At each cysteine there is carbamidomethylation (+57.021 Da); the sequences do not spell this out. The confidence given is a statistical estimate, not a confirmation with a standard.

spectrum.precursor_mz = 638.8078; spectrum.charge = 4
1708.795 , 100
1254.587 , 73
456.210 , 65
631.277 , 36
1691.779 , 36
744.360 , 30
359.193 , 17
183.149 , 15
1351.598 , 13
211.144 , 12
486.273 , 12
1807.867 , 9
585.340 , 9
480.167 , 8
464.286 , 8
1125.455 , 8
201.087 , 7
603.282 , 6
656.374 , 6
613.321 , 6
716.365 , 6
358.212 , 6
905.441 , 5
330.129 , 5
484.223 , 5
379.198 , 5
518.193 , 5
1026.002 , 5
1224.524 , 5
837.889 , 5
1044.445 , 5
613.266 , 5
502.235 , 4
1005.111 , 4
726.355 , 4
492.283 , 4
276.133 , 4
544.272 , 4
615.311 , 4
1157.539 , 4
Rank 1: IGMAEEIVPLFQVAWNDAANPDK + an aluminium ion in place of three protons (+23.958 Da) (site open) (tentative)
Measured neutral mass: 2551.202 Da
Fragment ions: 359.19 [y3], 544.27 [y5], 615.31 [y6], 1125.46 [y10], 1224.52 [y11], 1026.00 [y18++], 502.24 [b5], 631.28 [b6], 744.36 [b7], 456.21 [y4-NH3], 1691.78 [y15-H2O], 484.22 [b5-H2O], 613.27 [b6-H2O], 726.36 [b7-H2O], 603.28 [a6], 716.37 [a7], 183.15 [int PL-CO], 201.09 [int AE], 211.14 [int PL], 276.13 [int FQ], 330.13 [int AEE], 358.21 [int PLF], 486.27 [int PLFQ], 585.34 [int PLFQV], 656.37 [int PLFQVA]

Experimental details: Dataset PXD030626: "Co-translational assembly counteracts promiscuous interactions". Sample species: Saccharomyces cerevisiae. The sample: material: affinity pull-down eluate. The sample was digested using trypsin. Mass spectrometer used: Orbitrap Fusion Lumos. Peaks come from MaxQuant's processed lists, in which most multiply charged fragments are given as 1+.